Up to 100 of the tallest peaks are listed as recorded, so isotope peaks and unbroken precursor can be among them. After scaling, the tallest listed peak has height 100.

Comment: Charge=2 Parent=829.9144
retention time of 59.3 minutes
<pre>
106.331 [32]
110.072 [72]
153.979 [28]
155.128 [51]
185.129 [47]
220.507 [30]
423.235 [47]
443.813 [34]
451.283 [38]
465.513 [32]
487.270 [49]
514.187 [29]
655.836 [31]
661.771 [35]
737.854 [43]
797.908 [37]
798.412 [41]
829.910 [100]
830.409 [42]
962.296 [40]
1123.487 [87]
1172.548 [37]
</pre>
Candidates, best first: {"AITHLNNNFM(ox)FGQK(+8)": "low"}
Observed mass: 1657.814 Da
Identified fragments:
- imm H, 110.072
- y1, 155.128
- b2, 185.129
- b4, 423.235
- y4, 487.270
- y12^2+, 737.854
- precursor^2+, 829.910
- precursor^2+ isotope, 830.409
- y9, 1123.487
- b10, 1172.548

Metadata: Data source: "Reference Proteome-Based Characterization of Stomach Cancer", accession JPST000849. This sample is of Homo sapiens origin. Conditions of this sample: strain: SNU-1; material: cells; health: stomach cancer; fraction: fraction 7. Proteolytic enzyme: trypsin. Instrument and fragmentation method: Q Exactive, HCD.